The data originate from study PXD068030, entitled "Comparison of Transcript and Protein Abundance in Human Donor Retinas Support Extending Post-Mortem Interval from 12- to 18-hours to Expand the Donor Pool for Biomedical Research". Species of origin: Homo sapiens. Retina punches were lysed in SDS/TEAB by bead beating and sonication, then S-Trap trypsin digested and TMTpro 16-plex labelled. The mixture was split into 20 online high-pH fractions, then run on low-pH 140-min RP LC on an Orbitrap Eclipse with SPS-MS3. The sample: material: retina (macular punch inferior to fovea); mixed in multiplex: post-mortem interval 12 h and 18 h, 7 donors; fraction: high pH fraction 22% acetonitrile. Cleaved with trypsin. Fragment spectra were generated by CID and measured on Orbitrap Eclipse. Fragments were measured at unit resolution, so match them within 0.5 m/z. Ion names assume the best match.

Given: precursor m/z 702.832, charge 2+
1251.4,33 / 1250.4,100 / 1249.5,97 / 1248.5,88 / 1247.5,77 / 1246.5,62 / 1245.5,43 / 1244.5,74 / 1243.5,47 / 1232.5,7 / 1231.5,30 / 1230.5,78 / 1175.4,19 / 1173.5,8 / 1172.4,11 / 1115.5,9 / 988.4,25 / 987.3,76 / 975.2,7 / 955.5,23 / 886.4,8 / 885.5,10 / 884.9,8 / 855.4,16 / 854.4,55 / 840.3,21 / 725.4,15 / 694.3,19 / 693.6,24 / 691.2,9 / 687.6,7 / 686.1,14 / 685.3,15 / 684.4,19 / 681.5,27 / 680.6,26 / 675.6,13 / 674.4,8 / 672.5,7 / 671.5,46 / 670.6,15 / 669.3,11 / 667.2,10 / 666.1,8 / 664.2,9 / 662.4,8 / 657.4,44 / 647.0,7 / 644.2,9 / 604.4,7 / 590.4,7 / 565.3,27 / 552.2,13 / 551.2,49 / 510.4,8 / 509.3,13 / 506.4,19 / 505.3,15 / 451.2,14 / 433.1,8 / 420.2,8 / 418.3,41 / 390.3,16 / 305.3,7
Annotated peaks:
551.2,y4+
840.3,y6+
987.3,y7+
418.3,b1+
565.3,b2+
725.4,b3+
854.4,b4+
955.5,b5+
1115.5,b6+
1230.5,b7+
433.1,y3-NH3+
390.3,a1+
693.6,parent-H2O++
552.2,y4+ isotope
855.4,b4+ isotope
988.4,y7+ isotope
1231.5,b7+ isotope
Interpretation: [TMTpro]-LFC[Carbamidomethyl]ETC[Carbamidomethyl]DR (99%)
Mods: a TMTpro tag on the N-terminus, carbamidomethylation on C3 and carbamidomethylation on C6 | Bond coverage: 7 of 7 | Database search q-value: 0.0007 | Taxon: Homo sapiens | Precursor neutral mass: 1403.649 Da | Order not fixed by the main ion series: none